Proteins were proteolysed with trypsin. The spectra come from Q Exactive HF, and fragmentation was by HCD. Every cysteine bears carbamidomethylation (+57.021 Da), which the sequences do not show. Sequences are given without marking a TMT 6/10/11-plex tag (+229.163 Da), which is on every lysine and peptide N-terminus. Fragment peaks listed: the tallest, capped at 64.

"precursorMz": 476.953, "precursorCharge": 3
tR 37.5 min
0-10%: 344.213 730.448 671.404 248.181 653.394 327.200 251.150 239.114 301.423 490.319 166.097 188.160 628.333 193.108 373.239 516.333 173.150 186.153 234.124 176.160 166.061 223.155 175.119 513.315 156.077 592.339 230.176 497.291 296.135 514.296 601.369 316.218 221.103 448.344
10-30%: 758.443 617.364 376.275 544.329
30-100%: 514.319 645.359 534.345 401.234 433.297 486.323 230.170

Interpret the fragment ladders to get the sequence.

The neutral mass calculated from the precursor m/z 476.953 and charge 3+ is 1427.837 Da.

From a start of water plus a proton (19.018), the y ions read from the C-terminal end:
y1 376.275: +357.257 = K(+229.16)
y2 433.297: +57.022 = G
y3 534.345: +101.048 = T
y4 671.404: +137.059 = H
End of the y ladder to MH+: 757.44 = an unresolved gap

b ladder from the N-terminus, baseline proton = 1.007:
b1 344.213: +343.206 = N with the terminal +229.16
b2 401.234: +57.021 = G
b3 514.319: +113.085 = L/I
b4 645.359: +131.040 = M
b5 758.443: +113.084 = L/I

Match: NGLMLHTGK, calculated mass 1427.832 Da. The ladders do not distinguish L from I.

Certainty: 0.99
Identified fragments: y1 (376.28), y2 (433.30), y3 (534.35), y4 (671.40), b1 (344.21), b2 (401.23), b3 (514.32), b4 (645.36), b5 (758.44), y3-H2O (516.33), y4-H2O (653.39), y4-H2O(2+) (327.20), b3-NH3 (497.29), b4-NH3 (628.33), a1 (316.22), a2 (373.24), a3 (486.32), a4 (617.36), a5 (730.45), internal-HT-H2O (221.10), internal-LH-CO (223.16), internal-HT (239.11), internal-LH (251.15), internal-HTG (296.14), tag ion (230.17)